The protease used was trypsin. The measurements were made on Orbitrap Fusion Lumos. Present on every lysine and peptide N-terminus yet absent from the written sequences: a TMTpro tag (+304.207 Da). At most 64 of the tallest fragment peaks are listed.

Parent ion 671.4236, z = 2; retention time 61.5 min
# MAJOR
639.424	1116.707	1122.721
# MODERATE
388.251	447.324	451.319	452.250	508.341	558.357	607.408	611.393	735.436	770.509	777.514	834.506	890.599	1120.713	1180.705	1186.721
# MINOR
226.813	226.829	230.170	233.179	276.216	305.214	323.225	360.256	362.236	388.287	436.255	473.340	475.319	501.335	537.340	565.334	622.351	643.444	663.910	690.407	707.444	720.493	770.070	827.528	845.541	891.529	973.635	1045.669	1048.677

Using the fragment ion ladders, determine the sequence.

The precursor at m/z 671.4236 with charge 2+ has a neutral mass of 1340.833 Da.

Start at 19.018 (water plus a proton) and follow the y series from the C-terminus:
y1 451.319: +432.301 = K(+304.21)
y2 508.341: +57.022 = G
y3 607.408: +99.067 = V
y4 720.493: +113.085 = L/I
y5 777.514: +57.021 = G
y6 890.599: +113.085 = L/I
MH+ exceeds the last y ion by 451.24, corresponding to M(+15.99) with the terminal +304.21

b ions, from the N-terminus, starting at a proton (1.007):
b1 452.250: +451.243 = M(+15.99) with the terminal +304.21
b2 565.334: +113.084 = L/I
b3 622.351: +57.017 = G
b4 735.436: +113.085 = L/I
b5 834.506: +99.070 = V
b6 891.529: +57.023 = G
Subtract the last b ion from the whole peptide (MH+, less water): 432.30 = K(+304.21)

Matched peptide: M(ox)IGLVGK. Calculated mass: 1340.835 Da. The mass differences alone cannot distinguish L from I.

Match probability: 99%
Explained peaks: tag ion (305.214); y1+ (451.319); b1+ (452.250); b2-CH4SO+ (501.335); y2+ (508.341); a2+ (537.340); b3-CH4SO+ (558.357); b2+ (565.334); y3+ (607.408); b3+ (622.351); p-CH4SO++ (639.424); a4+ (707.444); y4+ (720.493); b4+ (735.436); b5-CH4SO+ (770.509); y5+ (777.514); b6-CH4SO+ (827.528); b5+ (834.506); y6+ (890.599); b6+ (891.529)